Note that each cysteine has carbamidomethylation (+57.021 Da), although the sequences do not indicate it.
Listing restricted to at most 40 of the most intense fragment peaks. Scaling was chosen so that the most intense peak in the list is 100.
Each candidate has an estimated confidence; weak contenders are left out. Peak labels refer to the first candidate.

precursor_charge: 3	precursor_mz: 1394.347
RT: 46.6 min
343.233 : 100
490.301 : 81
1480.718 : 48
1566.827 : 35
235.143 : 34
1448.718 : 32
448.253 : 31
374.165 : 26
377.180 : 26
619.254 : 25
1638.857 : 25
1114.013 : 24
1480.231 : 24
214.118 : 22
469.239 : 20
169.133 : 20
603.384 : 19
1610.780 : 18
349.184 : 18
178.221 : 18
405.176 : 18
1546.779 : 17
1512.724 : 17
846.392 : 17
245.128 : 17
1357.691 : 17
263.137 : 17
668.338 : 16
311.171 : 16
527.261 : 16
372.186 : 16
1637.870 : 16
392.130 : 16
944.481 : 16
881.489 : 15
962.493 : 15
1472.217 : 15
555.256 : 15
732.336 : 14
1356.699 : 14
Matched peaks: [(343.233, "y3"), (490.301, "y4"), (603.384, "y5"), (881.489, "y7"), (1356.699, "y11"), (1566.827, "y13"), (1637.870, "y14"), (263.137, "b2"), (377.180, "b4"), (962.493, "b10"), (1448.718, "b29^2"), (245.128, "b2-H2O"), (944.481, "b10-H2O"), (235.143, "a2"), (349.184, "a4"), (214.118, "VGG internal"), (372.186, "VSAN internal"), (374.165, "SANT internal"), (392.130, "PM[Oxidation]M[Oxidation] internal"), (405.176, "FQE internal"), (619.254, "PM[Oxidation]M[Oxidation]NI internal"), (732.336, "PM[Oxidation]M[Oxidation]NII internal"), (1357.691, "y11+i")]
Interpretation: YVGGVSANTLPVPM[Oxidation]M[Oxidation]NIINGGSHSDAPIAFQEFMIFPVK (90%)
Formula: C189H290N46O55S3 | Monoisotopic mass: 4180.0472 Da | Share of listed intensity explained: 63% | From protein: Enolase (eno, A5FN12) | Protein's organism: Flavobacterium johnsoniae | Residues the ladder does not order: Y1-V2, V5-L10, P11-D25, P27-I28, F30-E32, F33-M34, P37-K39

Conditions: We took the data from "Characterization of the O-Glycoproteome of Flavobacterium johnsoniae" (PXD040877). The biological material was derived from Flavobacterium johnsoniae UW101. The sample: strain: UW101; material: soluble fraction; extract: SDS-PAGE gel bands, trypsin digest. Enzyme used for proteolysis: trypsin. Instrument of acquisition: Orbitrap Fusion Lumos.